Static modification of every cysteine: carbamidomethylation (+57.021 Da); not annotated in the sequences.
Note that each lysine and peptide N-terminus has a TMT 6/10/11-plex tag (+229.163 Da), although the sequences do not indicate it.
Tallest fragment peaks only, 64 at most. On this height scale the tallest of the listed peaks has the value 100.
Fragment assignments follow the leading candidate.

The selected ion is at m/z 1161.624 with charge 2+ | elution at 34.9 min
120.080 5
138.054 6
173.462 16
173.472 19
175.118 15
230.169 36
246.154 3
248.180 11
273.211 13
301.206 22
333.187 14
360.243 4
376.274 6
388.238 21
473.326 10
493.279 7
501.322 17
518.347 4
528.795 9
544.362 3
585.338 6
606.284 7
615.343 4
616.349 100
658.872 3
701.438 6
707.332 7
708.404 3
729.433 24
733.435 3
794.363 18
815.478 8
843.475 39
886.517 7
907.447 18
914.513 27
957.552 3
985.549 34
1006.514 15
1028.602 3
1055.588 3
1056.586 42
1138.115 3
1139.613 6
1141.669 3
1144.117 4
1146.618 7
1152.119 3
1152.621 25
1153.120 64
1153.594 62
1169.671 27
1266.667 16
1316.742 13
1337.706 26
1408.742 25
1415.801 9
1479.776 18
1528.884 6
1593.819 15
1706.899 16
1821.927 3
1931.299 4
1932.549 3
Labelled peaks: immonium F (120.080), y1 (175.118), whole tag (230.169), y2 (246.154), a1 (273.211), b1 (301.206), y3 (333.187), a2 (360.243), b2 (388.238), a3 (473.326), b3 (501.322), y6 (606.284), b4 (616.349), a5 (701.438), y7 (707.332), b5 (729.433), y8 (794.363), a6 (815.478), b6 (843.475), a7 (886.517), y9 (907.447), b7 (914.513), a8 (957.552), b8 (985.549), y10 (1006.514), b9 (1056.586), a10 (1141.669), prec-H2O++ (1152.621), prec-NH3++ (1153.120), b10 (1169.671), y12 (1266.667), b11 (1316.742), y13 (1337.706), y14 (1408.742), b12 (1415.801), y15 (1479.776), b13 (1528.884), y16 (1593.819), y17 (1706.899), y18 (1821.927)
Candidate: ASLDLNAAAIFVLSTSGESAR, 99%
Modified residues: only the fixed ones; Molecular formula: C98[13C]4H169N26[15N]O34; Theoretical neutral mass: 2321.2430 Da; Matched intensity: 80%; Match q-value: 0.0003; Organism: Chaetomium thermophilum; Neutral mass: 2321.233 Da

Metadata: The sample comes from Thermochaetoides thermophila. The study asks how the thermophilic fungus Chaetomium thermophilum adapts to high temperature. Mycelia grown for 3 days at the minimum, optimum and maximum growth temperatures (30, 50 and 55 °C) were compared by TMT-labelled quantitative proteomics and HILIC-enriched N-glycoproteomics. Conditions of this sample: strain: CGMCC 3.17990; material: mycelium; medium: CCM medium; time: 3 days growth; temperature: 30, 50 and 55 °C mixed in one TMT set; fraction: 18. Enzyme used for proteolysis: trypsin. Fragmentation was carried out by HCD, with Q Exactive Plus as the instrument.